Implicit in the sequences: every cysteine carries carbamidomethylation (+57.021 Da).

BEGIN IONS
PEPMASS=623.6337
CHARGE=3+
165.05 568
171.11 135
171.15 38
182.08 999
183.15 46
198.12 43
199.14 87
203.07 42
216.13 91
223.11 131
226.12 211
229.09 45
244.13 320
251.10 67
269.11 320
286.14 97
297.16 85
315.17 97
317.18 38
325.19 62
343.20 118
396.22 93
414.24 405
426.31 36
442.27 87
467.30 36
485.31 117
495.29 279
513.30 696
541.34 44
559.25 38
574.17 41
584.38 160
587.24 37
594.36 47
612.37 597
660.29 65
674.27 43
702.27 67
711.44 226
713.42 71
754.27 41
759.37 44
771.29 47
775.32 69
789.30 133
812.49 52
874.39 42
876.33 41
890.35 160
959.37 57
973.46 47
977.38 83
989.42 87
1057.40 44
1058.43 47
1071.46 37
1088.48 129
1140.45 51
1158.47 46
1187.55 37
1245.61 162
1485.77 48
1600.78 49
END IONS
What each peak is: 182.08 y1 +Y; 269.11 y2 +S; 1057.40 y9; 171.11 b2 +VA; 286.14 b3 +D; 414.24 b4 +K; 513.30 b5 +V; 612.37 b6 +V; 711.44 b7 +V; 812.49 b8 +T; 1485.77 b14; 1600.78 b15 +D; 251.10 y2-H2O; 1140.45 y10-H2O; 396.22 b4-H2O; 495.29 b5-H2O; 594.36 b6-H2O; 485.31 a5; 584.38 a6; 171.15 int VV-CO; 198.12 int SK-H2O; 199.14 int VV; 203.07 int DS; 216.13 int SK; 229.09 int NN; 244.13 int DK; 315.17 int ADK; 317.18 int TSK; 343.20 int DKV; 426.31 int KVVV; 442.27 int DKVV
Candidate sequences:
1. VADKVVVTSKNNDDDSY (99%)
Molecular formula: C78H125N21O32
Calculated monoisotopic mass: 1867.8800 Da
Precursor mass error: -0.4 ppm
Share of listed intensity explained: 66%
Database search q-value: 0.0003
Observed mass: 1867.879 Da
Residues whose order the peaks leave open: V1-A2, S9-D14

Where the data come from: Source organism: Caenorhabditis elegans. Digested with chymotrypsin.